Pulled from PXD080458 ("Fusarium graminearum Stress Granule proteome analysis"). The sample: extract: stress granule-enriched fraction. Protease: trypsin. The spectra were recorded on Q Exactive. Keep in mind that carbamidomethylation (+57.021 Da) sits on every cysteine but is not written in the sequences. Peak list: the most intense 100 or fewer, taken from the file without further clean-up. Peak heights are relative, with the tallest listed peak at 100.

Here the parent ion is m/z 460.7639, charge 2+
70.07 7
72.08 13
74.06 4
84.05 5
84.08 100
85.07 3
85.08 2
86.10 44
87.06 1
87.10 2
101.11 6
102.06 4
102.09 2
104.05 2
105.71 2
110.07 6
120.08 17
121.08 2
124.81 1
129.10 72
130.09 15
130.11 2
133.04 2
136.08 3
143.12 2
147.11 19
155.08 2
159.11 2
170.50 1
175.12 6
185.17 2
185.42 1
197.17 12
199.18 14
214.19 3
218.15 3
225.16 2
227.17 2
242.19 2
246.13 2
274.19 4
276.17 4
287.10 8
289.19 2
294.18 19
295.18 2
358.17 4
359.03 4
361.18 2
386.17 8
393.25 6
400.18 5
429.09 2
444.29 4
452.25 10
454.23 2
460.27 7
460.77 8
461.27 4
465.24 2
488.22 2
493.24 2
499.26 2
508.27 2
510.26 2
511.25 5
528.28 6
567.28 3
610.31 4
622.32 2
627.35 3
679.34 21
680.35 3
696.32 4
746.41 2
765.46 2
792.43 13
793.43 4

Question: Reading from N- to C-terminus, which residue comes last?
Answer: K = lysine.

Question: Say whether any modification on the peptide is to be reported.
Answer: Nope.

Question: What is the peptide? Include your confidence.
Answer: KLFNEAAK (high, 85%); else something else (very low, 15%)

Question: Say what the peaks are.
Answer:
| m/z | ion |
|---|---|
| 147.11 | y1 |
| 218.15 | y2 |
| 289.19 | y3 |
| 679.34 | y6 |
| 792.43 | y7 |
| 242.19 | b2 |
| 129.10 | y1-H2O |
| 130.09 | y1-NH3 |
| 225.16 | b2-NH3 |
| 101.11 | a1 |
| 214.19 | a2 |
| 452.25 | parent-NH3++ |
| 460.77 | parent++ |
| 386.17 | internal NEAA |
| 84.05 | immonium E-H2O |
| 84.08 | immonium K-NH3 |
| 86.10 | immonium L/I |
| 87.06 | immonium N |
| 102.06 | immonium E |
| 120.08 | immonium F |
| 85.08 | immonium K-NH3 isotope |
| 87.10 | immonium L/I isotope |
| 121.08 | immonium F isotope |
| 130.11 | y1-H2O isotope |
| 461.27 | parent++ isotope |
| 680.35 | y6 isotope |
| 793.43 | y7 isotope |

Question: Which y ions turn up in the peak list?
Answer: y1, y2, y3, y6 and y7.